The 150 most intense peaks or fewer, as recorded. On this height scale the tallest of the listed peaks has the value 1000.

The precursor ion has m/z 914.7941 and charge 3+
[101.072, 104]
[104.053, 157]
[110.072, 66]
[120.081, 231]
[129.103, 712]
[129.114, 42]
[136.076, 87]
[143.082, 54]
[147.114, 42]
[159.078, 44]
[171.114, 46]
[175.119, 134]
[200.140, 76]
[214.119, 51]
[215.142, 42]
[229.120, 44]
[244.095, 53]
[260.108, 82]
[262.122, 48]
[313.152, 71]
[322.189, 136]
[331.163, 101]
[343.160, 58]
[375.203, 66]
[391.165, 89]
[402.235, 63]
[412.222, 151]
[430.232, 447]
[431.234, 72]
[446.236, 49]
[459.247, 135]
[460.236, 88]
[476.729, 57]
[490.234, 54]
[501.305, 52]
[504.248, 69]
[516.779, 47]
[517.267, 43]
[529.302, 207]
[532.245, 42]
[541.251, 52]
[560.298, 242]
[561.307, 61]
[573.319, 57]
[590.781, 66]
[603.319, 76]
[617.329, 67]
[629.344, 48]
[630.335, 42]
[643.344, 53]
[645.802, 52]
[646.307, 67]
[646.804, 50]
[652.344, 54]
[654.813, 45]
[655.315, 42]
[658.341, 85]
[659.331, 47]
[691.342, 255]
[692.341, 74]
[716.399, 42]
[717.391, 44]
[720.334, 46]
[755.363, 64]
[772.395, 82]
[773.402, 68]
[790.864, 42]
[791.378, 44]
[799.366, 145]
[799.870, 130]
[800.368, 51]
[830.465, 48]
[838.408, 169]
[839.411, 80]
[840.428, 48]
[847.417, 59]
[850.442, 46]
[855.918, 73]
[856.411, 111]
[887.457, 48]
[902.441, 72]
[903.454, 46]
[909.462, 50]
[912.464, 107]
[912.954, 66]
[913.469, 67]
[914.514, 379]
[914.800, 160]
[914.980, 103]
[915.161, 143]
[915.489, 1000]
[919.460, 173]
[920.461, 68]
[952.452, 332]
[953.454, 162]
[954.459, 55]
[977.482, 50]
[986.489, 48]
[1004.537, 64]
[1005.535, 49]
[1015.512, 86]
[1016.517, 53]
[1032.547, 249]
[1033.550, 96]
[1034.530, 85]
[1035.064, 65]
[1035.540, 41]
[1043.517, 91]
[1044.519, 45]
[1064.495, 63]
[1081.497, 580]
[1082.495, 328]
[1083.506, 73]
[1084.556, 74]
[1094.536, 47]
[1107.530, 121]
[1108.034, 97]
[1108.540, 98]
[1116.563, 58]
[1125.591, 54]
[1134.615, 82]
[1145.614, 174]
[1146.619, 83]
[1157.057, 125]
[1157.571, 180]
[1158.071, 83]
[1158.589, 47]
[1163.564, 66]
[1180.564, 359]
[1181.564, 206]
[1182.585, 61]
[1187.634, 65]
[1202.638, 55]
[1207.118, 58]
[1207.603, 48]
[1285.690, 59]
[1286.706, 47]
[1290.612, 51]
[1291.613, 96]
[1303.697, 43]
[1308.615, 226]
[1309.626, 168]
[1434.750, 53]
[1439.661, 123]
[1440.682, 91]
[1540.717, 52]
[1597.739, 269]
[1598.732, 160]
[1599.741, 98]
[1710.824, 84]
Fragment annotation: 175.119 (y1); 322.189 (y2); 459.247 (y3); 560.298 (y4); 691.342 (y5); 838.408 (y6); 952.452 (y7); 476.729 (y7²⁺); 1081.497 (y8); 541.251 (y8²⁺); 1180.564 (y9); 590.781 (y9²⁺); 1308.615 (y10); 654.813 (y10²⁺); 1439.661 (y11); 720.334 (y11²⁺); 1540.717 (y12); 1597.739 (y13); 799.366 (y13²⁺); 1710.824 (y14); 855.918 (y14²⁺); 912.464 (y15²⁺); 1107.530 (y18²⁺); 1157.057 (y19²⁺); 331.163 (b3); 430.232 (b4); 529.302 (b5); 658.341 (b6); 772.395 (b7); 919.460 (b8); 460.236 (b8²⁺); 1032.547 (b9); 516.779 (b9²⁺); 1145.614 (b10); 573.319 (b10²⁺); 1202.638 (b11); 1303.697 (b12); 652.344 (b12²⁺); 1434.750 (b13); 532.245 (y8-H2O²⁺); 1290.612 (y10-H2O); 1291.613 (y10-NH3); 645.802 (y10-H2O²⁺); 646.307 (y10-NH3²⁺); 790.864 (y13-NH3²⁺); 977.482 (y16-NH3²⁺); 313.152 (b3-H2O); 412.222 (b4-H2O); 755.363 (b7-NH3); 902.441 (b8-NH3); 1015.512 (b9-NH3); 1285.690 (b12-H2O); 643.344 (b12-H2O²⁺); 887.457 (b16-NH3²⁺); 402.235 (a4); 501.305 (a5); 159.078 (int. GT); 171.114 (int. IG); 229.120 (int. VE); 244.095 (int. EN); 260.108 (int. MQ); 262.122 (int. NF); 375.203 (int. NFL); 391.165 (int. ENF); 490.234 (int. VENF); 504.248 (int. ENFL); 101.072 (immonium Q); 104.053 (immonium M); 110.072 (immonium H); 120.081 (immonium F); 129.114 (immonium R); 431.234 (b4 M+1); 646.804 (y10-NH3²⁺ M+1); 655.315 (y10²⁺ M+1); 692.341 (y5 M+1); 773.402 (b7 M+1); 799.870 (y13²⁺ M+1); 800.368 (y13²⁺ M+2); 839.411 (y6 M+1); 920.461 (b8 M+1); 953.454 (y7 M+1); 954.459 (y7 M+2); 1016.517 (b9-NH3 M+1); 1033.550 (b9 M+1); 1082.495 (y8 M+1); 1083.506 (y8 M+2); 1108.034 (y18²⁺ M+1); 1108.540 (y18²⁺ M+2); 1146.619 (b10 M+1); 1181.564 (y9 M+1); 1309.626 (y10 M+1); 1598.732 (y13 M+1); 1599.741 (y13 M+2)
Candidate: SDKVVENFLIGTMQVENFMTHFR
Probability correct: 99%
Mods: none; Molecular formula: C122H188N32O36S2; Monoisotopic mass: 2741.3305 Da; Mass error: +10.9 ppm; Protein match: Cobyrinic acid a,c-diamide synthase family protein (DVU_1438, Q72C46); Measured neutral mass: 2741.360 Da

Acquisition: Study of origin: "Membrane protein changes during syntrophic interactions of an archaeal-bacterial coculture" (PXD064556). The study's record names Nitratidesulfovibrio vulgaris str. Hildenborough and Methanococcus maripaludis S2. The digest was prepared with trypsin. The mass spectrometer used was Orbitrap Exploris 480, with HCD as the fragmentation method.